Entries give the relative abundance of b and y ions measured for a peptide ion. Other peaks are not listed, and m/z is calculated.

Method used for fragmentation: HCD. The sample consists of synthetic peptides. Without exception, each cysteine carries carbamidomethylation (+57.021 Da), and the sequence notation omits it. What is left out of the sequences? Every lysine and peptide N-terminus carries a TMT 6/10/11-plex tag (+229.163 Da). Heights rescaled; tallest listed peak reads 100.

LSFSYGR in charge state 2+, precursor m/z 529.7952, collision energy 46
175.119 100 y1
232.140 20 y2
343.254 55 b1
395.204 14 y3
430.286 89 b2
482.236 15 y4
577.355 59 b3
629.304 11 y5
664.387 47 b4
716.336 27 y6
827.450 2 b5

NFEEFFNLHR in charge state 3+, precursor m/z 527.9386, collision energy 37
156.593 2 y2(2+)
175.119 33 y1
213.135 3 y3(2+)
270.156 3 y4(2+)
312.178 22 y2
343.690 5 y5(2+)
344.213 31 b1
417.224 2 y6(2+)
425.262 24 y3
491.282 53 b2
539.305 61 y4
620.324 60 b3
686.373 52 y5
749.367 100 b4
833.442 22 y6
896.435 31 b5
962.484 8 y7
1043.504 4 b6
1157.547 3 b7

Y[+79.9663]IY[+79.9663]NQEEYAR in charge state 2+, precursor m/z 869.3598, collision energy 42
175.119 100 y1
246.156 23 y2
409.219 54 y3
473.200 76 b1
538.262 34 y4
586.284 52 b2
667.305 15 y5
795.363 9 y6
909.406 14 y7
943.357 22 b4
1071.415 8 b5
1152.436 4 y8
1200.458 4 b6
1329.500 5 b7

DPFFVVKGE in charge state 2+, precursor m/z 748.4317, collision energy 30
345.197 100 b1
442.250 2 b2
562.340 17 y3
576.337 5 y8(2+)
589.318 7 b3
646.394 30 b7(2+)
661.408 18 y4
674.905 11 b8(2+)
736.387 13 b4
760.477 13 y5
835.455 11 b5
907.545 8 y6
934.524 7 b6
1054.613 2 y7
1151.666 54 y8

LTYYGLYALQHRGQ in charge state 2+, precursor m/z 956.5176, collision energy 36
147.076 8 y1
343.254 100 b1
360.199 13 y3
444.302 66 b2
497.258 20 y4
607.365 41 b3
625.316 16 y5
738.401 14 y6
770.429 29 b4
809.438 22 y7
827.450 33 b5
854.972 22 b12(2+)
883.483 16 b13(2+)
940.534 35 b6
972.501 26 y8
1085.585 13 y9
1103.597 21 b7
1142.607 54 y10
1174.635 27 b8
1287.719 22 b9
1305.670 33 y11
1415.777 13 b10
1468.733 30 y12
1569.781 48 y13

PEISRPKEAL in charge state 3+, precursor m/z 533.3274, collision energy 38
132.102 18 y1
203.139 13 y2
393.750 13 y5(2+)
406.745 60 b5(2+)
455.271 3 b6(2+)
456.266 100 b2
471.800 9 y6(2+)
515.316 27 y7(2+)
569.350 57 b3
571.858 69 y8(2+)
636.380 13 y9(2+)
656.382 29 b4
689.440 8 y4
698.422 3 b8(2+)
786.492 69 y5
812.483 3 b5
909.536 4 b6
1142.709 3 y8

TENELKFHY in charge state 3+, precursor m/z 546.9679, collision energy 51
182.081 5 y1
319.140 29 y2
331.218 52 b1
460.260 93 b2
574.303 100 b3
587.348 9 b6(2+)
703.346 97 b4
816.430 24 b5